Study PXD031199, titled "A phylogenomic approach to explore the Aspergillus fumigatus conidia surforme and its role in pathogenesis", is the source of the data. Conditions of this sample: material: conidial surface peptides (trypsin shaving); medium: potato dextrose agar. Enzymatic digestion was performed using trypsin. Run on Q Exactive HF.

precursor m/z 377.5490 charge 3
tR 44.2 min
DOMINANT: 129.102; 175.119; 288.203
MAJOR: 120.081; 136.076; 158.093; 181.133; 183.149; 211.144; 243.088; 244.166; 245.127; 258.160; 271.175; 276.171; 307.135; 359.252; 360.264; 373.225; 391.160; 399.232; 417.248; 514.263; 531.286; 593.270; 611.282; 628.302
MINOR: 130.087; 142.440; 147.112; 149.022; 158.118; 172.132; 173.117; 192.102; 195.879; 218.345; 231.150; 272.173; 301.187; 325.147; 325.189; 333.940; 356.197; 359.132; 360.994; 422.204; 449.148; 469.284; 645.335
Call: KFPLNNELR
Certainty: almost certain, 99%
Mods: none
Formula: C51H83N15O14
Calculated mass: 1129.6244 Da
Matched intensity: 50%
Bonds covered: 7 of 8
Measured neutral mass: 1129.625 Da
Cleavage: one end was not made by the enzyme
Order taken from the database: K1-F2
Assigned peaks:
120.08	immonium F
158.09	y1-NH3
175.12	y1
183.15	int(PL-CO)
211.14	int(PL)
245.13	int(FP)
258.16	b2-H2O
271.18	y2-NH3
276.17	b2
288.20	y2
325.19	int(PLN)
356.20	b3-NH3
373.23	b3
399.23	y3-H2O
417.25	y3
469.28	b4-NH3
514.26	y4-NH3
531.29	y4
628.30	y5-NH3
645.34	y5